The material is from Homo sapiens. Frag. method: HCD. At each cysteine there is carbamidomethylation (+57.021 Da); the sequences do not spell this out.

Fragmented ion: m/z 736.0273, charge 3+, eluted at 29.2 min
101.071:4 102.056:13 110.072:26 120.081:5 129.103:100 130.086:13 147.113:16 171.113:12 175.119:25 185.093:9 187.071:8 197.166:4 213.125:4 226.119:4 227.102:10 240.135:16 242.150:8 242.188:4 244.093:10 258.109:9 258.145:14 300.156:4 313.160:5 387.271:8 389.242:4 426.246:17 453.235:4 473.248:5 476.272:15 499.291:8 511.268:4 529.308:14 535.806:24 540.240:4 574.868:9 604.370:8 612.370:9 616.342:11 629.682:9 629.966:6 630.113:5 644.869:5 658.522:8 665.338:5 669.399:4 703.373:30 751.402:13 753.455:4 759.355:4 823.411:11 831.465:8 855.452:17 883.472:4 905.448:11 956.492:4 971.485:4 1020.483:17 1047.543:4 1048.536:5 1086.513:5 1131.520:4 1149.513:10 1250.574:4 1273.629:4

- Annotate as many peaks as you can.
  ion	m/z
y1	147.113
y3	389.242
y4	476.272
y5	604.370
y8	905.448
y8^2+	453.235
y9	1020.483
y10	1149.513
y11	1250.574
b2	242.188
b5	499.291
b6	612.370
b7	669.399
b9	855.452
b10	956.492
y1-18	129.103
y1-17	130.086
y2-18	258.145
y10-18	1131.520
internal GAL	242.150
internal GAD	244.093
internal EGA	258.109
internal LEG	300.156
Imm-E	102.056

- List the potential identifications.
  KLEGALGADTTEDGDEKSLEK (prob. 99%)

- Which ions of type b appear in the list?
  b2, b5, b6, b7, b9 and b10.

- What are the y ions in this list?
  y1, y3, y4, y5, y8, y9, y10 and y11.

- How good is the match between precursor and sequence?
  The calculated m/z equals 736.0289; accordingly, the error equals -2.2 ppm.